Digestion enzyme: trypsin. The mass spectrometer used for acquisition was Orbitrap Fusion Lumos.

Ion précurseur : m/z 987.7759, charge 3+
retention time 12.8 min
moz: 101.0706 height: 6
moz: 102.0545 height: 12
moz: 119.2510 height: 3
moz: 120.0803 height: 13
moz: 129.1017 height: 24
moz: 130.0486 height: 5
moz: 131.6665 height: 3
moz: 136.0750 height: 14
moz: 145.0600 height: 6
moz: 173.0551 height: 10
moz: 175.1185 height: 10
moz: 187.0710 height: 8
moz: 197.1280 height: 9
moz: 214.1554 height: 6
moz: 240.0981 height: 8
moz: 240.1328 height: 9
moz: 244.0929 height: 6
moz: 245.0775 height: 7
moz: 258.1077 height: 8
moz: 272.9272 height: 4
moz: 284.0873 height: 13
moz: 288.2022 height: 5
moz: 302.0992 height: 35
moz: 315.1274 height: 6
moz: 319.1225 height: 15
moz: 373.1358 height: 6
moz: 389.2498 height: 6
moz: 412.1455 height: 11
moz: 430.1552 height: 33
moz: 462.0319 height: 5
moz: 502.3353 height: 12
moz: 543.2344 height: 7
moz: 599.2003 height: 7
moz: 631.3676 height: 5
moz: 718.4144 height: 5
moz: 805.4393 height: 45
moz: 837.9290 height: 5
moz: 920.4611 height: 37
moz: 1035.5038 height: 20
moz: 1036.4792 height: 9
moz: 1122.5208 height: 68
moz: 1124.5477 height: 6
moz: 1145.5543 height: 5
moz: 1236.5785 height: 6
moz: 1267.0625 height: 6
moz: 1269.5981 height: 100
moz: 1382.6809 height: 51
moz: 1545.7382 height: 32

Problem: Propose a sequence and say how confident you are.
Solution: DGEQIENEEDEKYLFSDDSSELTIR (prob. 0.99)

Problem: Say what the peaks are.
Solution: {"imm(Q)": 101.0706, "imm(E)": 102.0545, "imm(F)": 120.0803, "imm(Y)": 136.0750, "a2": 145.0600, "b2": 173.0551, "y1": 175.1185, "int GE": 187.0710, "int EQ-18": 240.0981, "int EN": 244.0929, "int ED": 245.0775, "int EQ": 258.1077, "b3-18": 284.0873, "y2": 288.2022, "b3": 302.0992, "int GEQ": 315.1274, "int ENE": 373.1358, "y3": 389.2498, "b4-18": 412.1455, "b4": 430.1552, "y4": 502.3353, "b5": 543.2344, "y5": 631.3676, "y6": 718.4144, "y7": 805.4393, "y8": 920.4611, "y9": 1035.5038, "y10": 1122.5208, "y11": 1269.5981, "y12": 1382.6809, "y13": 1545.7382}

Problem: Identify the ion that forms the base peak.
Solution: Ion y11 is the peak at m/z 1269.5981: the last 11 residues (FSDDSSELTIR), charge 1+.

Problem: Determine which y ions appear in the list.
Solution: y1, y2, y3, y4, y5, y6, y7, y8, y9, y10, y11, y12 and y13.

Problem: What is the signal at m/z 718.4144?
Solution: The ion y6 gives the peak at m/z 718.4144; it corresponds to the last 6 residues (SELTIR), charge 1+.

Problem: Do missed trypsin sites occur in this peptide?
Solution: 1; cleavage was missed after K12.